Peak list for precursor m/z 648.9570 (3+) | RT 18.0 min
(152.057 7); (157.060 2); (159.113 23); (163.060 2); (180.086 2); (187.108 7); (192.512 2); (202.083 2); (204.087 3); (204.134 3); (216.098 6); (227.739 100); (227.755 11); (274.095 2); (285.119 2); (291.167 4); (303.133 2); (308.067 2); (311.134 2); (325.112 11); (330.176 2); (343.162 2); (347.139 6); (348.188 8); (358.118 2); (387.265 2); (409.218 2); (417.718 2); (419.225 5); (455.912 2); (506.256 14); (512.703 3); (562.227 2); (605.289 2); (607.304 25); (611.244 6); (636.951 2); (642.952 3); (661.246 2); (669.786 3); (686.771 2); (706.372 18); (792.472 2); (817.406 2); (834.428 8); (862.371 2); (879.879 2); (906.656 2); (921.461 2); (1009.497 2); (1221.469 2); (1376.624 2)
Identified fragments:
y2 +GK	204.134
y3 +S	291.167
y4 +G	348.188
y5 +A	419.225
y6 +S	506.256
y7 +T	607.304
y8 +V	706.372
y9 +Q	834.428
y9(2+)	417.718
y10 +S	921.461
y13(2+) +SNS	605.289
y18(2+)	879.879
b2 +SV	187.108
b3 +C[+57.0215]	347.139
b5 +SQ	562.227
y4-18	330.176
y9-17	817.406
b12-18	1221.469
a2	159.113
precursor-18(3+)	642.952
int. SN	202.083
int. SQ	216.098
Ranked matches:
  SVC[+57.0215]SQSSSNSSQVTSAGSGK - almost certain, 99%
Mods: carbamidomethylation on C3
Elemental formula: C73H125N25O35S
Precursor mass error: +0.1 ppm
Bond coverage: 13 of 19

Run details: Proteolysis was carried out with trypsin. MS2 fragmentation method: HCD.